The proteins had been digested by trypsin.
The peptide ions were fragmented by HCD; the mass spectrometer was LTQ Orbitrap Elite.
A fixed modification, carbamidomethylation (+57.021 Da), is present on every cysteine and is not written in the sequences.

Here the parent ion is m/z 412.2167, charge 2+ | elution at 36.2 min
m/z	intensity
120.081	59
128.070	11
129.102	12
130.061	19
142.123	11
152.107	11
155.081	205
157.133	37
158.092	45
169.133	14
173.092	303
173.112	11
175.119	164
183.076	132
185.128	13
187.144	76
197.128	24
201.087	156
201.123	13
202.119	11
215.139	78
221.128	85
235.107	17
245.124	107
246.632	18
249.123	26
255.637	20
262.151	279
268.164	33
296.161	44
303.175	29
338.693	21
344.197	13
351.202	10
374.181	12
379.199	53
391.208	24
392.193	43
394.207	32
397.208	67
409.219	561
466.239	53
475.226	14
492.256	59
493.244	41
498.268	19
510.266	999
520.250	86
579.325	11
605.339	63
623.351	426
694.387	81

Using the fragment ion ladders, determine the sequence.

The neutral mass of the precursor (m/z 412.2167, 2+) is 822.419 Da.

Series: y; read from: C-terminus; start: water plus a proton (19.018):
y1 175.119: +156.101 = R
y2 262.151: +87.032 = S
y3 409.219: +147.068 = F
y4 510.266: +101.047 = T
y5 623.351: +113.085 = L/I
y6 694.387: +71.036 = A
From the end of the y ladder to the whole peptide (MH+): 129.04 = E

The matched sequence, EALTFSR, has a theoretical mass of 822.424 Da. The steps do not tell L from I, so the letters chosen there are not shown by the ladders.

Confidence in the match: probable, 90%
Marked peaks: 120.081 imm(F), 157.133 int(AL-CO), 158.092 y1-NH3+, 173.092 a2+, 175.119 y1+, 183.076 b2-H2O+, 185.128 int(AL), 187.144 int(LT-CO), 197.128 int(LT-H2O), 201.087 b2+, 215.139 int(LT), 221.128 int(TF-CO), 235.107 int(FS), 245.124 y2-NH3+, 246.632 y4-H2O++, 249.123 int(TF), 255.637 y4++, 262.151 y2+, 296.161 b3-H2O+, 303.175 y5-H2O++, 338.693 y6-H2O++, 391.208 y3-H2O+, 392.193 y3-NH3+, 397.208 b4-H2O+, 409.219 y3+, 492.256 y4-H2O+, 493.244 y4-NH3+, 510.266 y4+, 605.339 y5-H2O+, 623.351 y5+, 694.387 y6+